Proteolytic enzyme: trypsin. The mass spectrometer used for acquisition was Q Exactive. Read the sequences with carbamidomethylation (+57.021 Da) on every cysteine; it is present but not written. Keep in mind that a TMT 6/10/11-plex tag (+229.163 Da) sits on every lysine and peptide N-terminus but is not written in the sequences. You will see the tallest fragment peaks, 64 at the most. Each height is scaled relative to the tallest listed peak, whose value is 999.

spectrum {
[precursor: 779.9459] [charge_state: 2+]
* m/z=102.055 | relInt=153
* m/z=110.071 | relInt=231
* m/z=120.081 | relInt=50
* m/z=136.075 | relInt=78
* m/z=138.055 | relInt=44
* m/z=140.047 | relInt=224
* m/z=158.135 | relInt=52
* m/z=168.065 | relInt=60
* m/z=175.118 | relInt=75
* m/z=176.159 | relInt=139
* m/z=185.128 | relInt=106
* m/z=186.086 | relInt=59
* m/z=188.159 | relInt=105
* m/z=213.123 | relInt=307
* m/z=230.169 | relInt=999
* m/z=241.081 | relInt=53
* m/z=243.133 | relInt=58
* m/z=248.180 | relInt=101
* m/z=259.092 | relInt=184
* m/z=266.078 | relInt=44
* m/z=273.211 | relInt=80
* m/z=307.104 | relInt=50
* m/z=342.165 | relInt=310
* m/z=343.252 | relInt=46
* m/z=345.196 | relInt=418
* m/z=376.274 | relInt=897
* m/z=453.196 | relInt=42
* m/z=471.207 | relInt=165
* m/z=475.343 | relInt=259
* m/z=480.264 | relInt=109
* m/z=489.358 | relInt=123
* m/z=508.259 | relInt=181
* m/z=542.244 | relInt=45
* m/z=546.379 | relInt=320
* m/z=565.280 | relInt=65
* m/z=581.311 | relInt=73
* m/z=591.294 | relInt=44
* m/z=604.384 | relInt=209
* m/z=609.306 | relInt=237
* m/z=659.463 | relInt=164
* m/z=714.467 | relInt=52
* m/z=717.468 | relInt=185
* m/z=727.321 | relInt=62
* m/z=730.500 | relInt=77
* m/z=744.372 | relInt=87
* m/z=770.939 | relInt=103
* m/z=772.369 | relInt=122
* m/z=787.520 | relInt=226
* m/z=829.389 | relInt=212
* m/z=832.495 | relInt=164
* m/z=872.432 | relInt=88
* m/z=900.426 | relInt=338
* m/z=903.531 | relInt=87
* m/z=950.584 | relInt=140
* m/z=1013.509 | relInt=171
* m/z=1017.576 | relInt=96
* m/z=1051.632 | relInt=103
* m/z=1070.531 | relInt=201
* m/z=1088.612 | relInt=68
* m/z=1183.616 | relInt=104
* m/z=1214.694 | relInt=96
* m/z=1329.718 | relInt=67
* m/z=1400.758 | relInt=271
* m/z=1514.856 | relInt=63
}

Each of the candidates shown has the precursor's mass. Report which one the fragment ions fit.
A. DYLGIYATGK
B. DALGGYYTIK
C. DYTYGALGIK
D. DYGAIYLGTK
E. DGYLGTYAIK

Option C: DYTYGALGIK.

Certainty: secure
Peaks accounted for:
m/z 230.169: cleaved tag
m/z 376.274: y1
m/z 345.196: b1
m/z 900.426: b6
m/z 546.379: y3
m/z 609.306: b3
m/z 787.520: y6
m/z 829.389: b5
m/z 1070.531: b8
m/z 508.259: b2
m/z 1013.509: b7
m/z 659.463: y4
m/z 950.584: y7
m/z 489.358: y2
m/z 772.369: b4
m/z 480.264: a2
m/z 185.128: internal-AL
m/z 1183.616: b9
m/z 1051.632: y8
m/z 770.939: parent-H2O 2+
m/z 1214.694: y9
m/z 872.432: a6
m/z 744.372: a4
m/z 136.075: imm Y
m/z 730.500: y5
m/z 581.311: a3
m/z 591.294: b3-H2O